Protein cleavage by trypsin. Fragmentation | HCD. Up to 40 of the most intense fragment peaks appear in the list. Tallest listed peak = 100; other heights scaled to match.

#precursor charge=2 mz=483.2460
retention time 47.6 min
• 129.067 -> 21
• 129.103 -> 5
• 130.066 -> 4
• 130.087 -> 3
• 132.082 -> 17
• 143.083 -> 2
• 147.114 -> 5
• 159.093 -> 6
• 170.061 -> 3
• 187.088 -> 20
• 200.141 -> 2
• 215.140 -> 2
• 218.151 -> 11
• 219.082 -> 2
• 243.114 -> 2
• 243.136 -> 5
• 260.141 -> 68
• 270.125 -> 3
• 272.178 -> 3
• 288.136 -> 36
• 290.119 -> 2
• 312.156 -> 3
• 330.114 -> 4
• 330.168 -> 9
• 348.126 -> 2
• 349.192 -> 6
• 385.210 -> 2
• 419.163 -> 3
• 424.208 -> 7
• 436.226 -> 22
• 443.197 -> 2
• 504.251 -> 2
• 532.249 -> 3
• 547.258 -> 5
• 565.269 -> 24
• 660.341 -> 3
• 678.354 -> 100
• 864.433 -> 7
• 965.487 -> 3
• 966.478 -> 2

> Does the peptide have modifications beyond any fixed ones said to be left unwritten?
Modifications to report: none.

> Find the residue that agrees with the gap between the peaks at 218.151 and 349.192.
The spacing of 131.041 matches methionine (M), whose residue mass is 131.040.

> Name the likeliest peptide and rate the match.
1) TWLESMAK	99%

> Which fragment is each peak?
| m/z | ion |
|---|---|
| 129.103 | y1-18 |
| 130.087 | y1-17 |
| 147.114 | y1 |
| 159.093 | imm. W |
| 200.141 | y2-18 |
| 215.140 | LE-28 internal |
| 218.151 | y2 |
| 219.082 | SM internal |
| 243.136 | LE internal |
| 260.141 | a2 |
| 270.125 | b2-18 |
| 288.136 | b2 |
| 290.119 | SMA internal |
| 312.156 | LES-18 internal |
| 330.114 | ESM-18 internal |
| 330.168 | LES internal |
| 348.126 | ESM internal |
| 349.192 | y3 |
| 419.163 | ESMA internal |
| 424.208 | y7-17^2 |
| 436.226 | y4 |
| 547.258 | y5-18 |
| 565.269 | y5 |
| 660.341 | y6-18 |
| 678.354 | y6 |
| 864.433 | y7 |
| 965.487 | p |

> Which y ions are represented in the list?
y1, y2, y3, y4, y5, y6 and y7.